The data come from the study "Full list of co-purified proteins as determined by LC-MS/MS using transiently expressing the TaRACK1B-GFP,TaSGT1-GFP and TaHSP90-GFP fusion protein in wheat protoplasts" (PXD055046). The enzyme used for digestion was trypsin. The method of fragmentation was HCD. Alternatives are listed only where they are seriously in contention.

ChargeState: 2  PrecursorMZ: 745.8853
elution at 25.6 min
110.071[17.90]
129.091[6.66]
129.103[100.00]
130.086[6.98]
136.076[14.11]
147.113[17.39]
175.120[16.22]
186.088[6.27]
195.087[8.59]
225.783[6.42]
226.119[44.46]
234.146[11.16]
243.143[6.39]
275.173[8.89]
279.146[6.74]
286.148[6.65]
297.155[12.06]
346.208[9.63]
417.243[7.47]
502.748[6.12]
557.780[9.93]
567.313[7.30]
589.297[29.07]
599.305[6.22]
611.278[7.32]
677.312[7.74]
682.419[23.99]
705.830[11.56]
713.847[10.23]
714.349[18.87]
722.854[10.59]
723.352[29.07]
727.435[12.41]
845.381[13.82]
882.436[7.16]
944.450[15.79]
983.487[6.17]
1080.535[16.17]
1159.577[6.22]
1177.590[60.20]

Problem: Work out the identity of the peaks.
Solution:
| m/z | ion |
|---|---|
| 129.10 | y1-H2O |
| 1177.59 | y10 |
| 589.30 | y10++ |
| 147.11 | y1 |
| 1080.54 | y9 |
| 136.08 | imm Y |
| 297.16 | b3-NH3 |
| 234.15 | y2 |
| 567.31 | y5 |
| 882.44 | y7 |
| 130.09 | y1-NH3 |
| 186.09 | b2 |
| 1159.58 | y10-H2O |
| 983.49 | y8 |

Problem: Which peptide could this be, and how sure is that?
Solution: ANKPPTWEYAVSK
Confidence in the match: high

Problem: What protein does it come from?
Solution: NAD-dependent epimerase/dehydratase domain-containing protein (A0A3B6CDS9), residues 158 to 170 (other genes whose proteins hold it: 1).

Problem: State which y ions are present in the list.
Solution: y1, y2, y5, y7, y8, y9 and y10.